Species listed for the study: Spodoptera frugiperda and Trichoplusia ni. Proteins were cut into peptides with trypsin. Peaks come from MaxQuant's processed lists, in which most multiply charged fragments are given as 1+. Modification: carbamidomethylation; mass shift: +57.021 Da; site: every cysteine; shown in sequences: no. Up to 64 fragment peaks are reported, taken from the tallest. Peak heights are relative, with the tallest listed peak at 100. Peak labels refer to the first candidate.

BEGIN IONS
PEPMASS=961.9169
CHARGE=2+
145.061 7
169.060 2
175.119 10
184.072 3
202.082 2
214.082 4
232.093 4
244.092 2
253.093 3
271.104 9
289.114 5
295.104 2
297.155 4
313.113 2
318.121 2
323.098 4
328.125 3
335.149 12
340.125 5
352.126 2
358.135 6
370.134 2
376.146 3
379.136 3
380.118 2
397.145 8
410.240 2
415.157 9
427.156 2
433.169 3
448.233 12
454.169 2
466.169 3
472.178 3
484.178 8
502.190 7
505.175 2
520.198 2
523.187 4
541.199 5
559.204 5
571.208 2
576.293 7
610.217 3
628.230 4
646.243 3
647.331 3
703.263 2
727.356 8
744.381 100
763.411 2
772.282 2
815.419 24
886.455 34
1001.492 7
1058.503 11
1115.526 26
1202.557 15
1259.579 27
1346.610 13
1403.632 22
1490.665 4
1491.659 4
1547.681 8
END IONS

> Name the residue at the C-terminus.
R, that is, arginine.

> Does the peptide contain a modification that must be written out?
No modification to report.

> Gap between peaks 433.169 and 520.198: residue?
Subtraction gives 87.029, which matches the residue mass of serine (S) (87.032).

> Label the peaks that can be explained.
175.119	y1 +R
335.149	y2 +C
448.233	y3 +L
576.293	y4 +Q
647.331	y5 +A
744.381	y6 +P
815.419	y7 +A
886.455	y8 +A
1058.503	y10 +GD
1115.526	y11 +G
1202.557	y12 +S
1259.579	y13 +G
1346.610	y14 +S
1403.632	y15 +G
1490.665	y16 +S
1547.681	y17 +G
145.061	b2 +SG
232.093	b3 +S
289.114	b4 +G
376.146	b5 +S
433.169	b6 +G
520.198	b7 +S
318.121	y2-17
727.356	y6-17
214.082	b3-18
271.104	b4-18
358.135	b5-18
415.157	b6-18
502.190	b7-18
646.243	b9-18
703.263	b10-18
184.072	internal GSG-18
202.082	internal GSG
244.092	internal GDA
297.155	internal PAQ
410.240	internal PAQL
1491.659	y16 isotope

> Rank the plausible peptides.
SGSGSGSGSGSGGDAAPAQLCR
Probability: 99%

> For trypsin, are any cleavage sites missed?
Missed sites: 0.

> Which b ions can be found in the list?
b2, b3, b4, b5, b6 and b7.

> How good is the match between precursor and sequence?
Using the theoretical m/z of 961.9165, one obtains an error of +0.4 ppm.

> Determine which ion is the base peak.
That peak, m/z 744.381, is y6: the last 6 residues (PAQLCR), charge 1+.